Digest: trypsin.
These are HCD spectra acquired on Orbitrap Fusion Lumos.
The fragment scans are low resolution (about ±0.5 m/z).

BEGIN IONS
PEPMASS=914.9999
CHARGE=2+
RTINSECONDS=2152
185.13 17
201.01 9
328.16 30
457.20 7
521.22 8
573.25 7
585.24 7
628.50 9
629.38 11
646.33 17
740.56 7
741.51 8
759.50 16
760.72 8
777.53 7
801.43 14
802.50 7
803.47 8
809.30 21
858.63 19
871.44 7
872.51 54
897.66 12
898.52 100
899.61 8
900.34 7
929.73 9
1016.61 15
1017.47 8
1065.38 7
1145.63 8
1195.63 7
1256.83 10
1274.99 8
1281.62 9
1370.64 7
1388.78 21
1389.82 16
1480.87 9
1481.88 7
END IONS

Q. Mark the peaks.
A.
a2: 185.13
b3: 328.16
y10^2: 573.25
y5-H2O or y11-H2O^2: 628.50
y5-NH3: 629.38
y5: 646.33
y6-H2O: 741.51
y6: 759.50
y14^2: 809.30
y7: 858.63
a8: 872.51
b8: 900.34
y8: 929.73
y9: 1016.61
y9 13C: 1017.47
y10: 1145.63
y11-NH3: 1256.83
y12-H2O: 1370.64
y12: 1388.78
y12 13C: 1389.82

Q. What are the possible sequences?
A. LVDLDQESAVLKEELK (confidence 0.99)

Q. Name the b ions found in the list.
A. b3 and b8.

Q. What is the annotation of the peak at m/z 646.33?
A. Assignment for m/z 646.33: y5, i.e. the last 5 residues (KEELK), charge 1+.